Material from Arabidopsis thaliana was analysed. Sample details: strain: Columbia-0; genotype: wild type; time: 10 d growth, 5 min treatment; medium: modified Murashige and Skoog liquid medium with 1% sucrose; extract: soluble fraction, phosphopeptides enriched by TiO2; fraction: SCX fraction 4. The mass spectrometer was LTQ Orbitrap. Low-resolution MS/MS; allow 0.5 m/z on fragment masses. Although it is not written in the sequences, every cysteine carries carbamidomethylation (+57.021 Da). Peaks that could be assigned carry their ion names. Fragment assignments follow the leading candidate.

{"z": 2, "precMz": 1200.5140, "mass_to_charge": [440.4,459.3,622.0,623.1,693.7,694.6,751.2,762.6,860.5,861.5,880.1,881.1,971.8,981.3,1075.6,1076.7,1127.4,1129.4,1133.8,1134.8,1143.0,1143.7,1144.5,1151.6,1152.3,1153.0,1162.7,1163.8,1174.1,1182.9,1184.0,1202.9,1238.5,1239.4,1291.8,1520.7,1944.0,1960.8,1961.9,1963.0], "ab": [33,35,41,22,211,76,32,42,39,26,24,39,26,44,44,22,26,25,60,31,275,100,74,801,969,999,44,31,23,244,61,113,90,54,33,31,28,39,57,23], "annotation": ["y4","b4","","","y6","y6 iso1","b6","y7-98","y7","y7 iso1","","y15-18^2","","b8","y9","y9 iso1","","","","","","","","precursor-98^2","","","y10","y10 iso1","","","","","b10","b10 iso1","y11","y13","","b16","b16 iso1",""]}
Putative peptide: [Acetyl]-SEEAYEETQESSQS[Phospho]PRPVPK, 0.95
PTMs: acetylation on the N-terminus and phosphorylation on S14
Formula: C97H151N26O43P
Backbone bonds with an ion: 10 of 19
From protein: Soluble inorganic pyrophosphatase 3 (PPA3, O82793)
Observed mass: 2399.013 Da
Residues whose order the peaks leave open: S1-A4, Y5-E6, S12-Q13, P15-R16, P17-K20